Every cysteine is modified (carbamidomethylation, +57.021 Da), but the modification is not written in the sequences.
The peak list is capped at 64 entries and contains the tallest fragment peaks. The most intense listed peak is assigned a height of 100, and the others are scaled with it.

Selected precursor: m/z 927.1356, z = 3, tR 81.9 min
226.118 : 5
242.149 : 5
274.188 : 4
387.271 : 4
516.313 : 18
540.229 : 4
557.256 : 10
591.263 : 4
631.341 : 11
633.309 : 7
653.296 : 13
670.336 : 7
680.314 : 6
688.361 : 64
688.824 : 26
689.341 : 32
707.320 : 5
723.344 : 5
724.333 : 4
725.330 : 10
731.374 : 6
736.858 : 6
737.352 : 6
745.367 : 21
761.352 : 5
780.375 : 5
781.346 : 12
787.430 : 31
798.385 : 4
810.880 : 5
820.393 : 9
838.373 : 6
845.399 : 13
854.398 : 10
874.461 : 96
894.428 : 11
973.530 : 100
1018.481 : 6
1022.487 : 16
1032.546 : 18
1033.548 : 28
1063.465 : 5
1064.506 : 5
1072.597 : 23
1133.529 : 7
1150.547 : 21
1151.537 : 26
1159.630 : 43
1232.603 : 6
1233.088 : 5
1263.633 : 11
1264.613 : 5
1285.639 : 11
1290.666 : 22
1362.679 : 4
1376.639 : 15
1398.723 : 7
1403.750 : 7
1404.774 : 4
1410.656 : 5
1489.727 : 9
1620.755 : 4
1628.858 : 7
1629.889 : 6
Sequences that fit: {"ALENEIQSHEPQLMSVVSVGDELVR": 0.99}
PTMs: none | Chemical formula: C118H195N33O42S | Theoretical neutral mass: 2778.3858 Da | Precursor error: -0.3 ppm | Share of listed intensity explained: 68% | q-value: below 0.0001 | Order taken from the database: A1-E5, Q7-H9, P11-Q12, V24-R25
Peak labels: int PQ = 226.118, int IQ = 242.149, y2 = 274.188, y3 = 387.271, y4 = 516.313, b5-NH3 = 540.229, b5 = 557.256, y5 = 631.341, b6 = 670.336, b12-NH3++ = 680.314, y6 = 688.361, b12++ = 688.824, b13-NH3++ = 736.858, b13++ = 745.367, y7 = 787.430, b14++ = 810.880, b15-H2O++ = 845.399, b15++ = 854.398, y8 = 874.461, y9 = 973.530, b9 = 1022.487, y10 = 1072.597, b10-H2O = 1133.529, b10 = 1151.537, y11 = 1159.630, y12 = 1290.666, b12 = 1376.639, y13 = 1403.750, b13 = 1489.727, b14 = 1620.755, y15 = 1628.858
Another precursor seems to contribute: AM(+15.99)LQMIQQLQSDFER (2+), giving b5 = 591.263, y6 = 781.346, y7 = 894.428, y9 = 1150.547, y10 = 1263.633

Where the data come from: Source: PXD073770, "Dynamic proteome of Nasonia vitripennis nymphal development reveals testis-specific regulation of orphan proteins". Organism of origin: Nasonia vitripennis. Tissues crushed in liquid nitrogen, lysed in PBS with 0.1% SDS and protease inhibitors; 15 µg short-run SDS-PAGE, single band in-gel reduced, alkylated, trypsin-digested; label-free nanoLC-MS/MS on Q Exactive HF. Proteolysis: trypsin. The mass spectrometer used for acquisition was Q Exactive HF.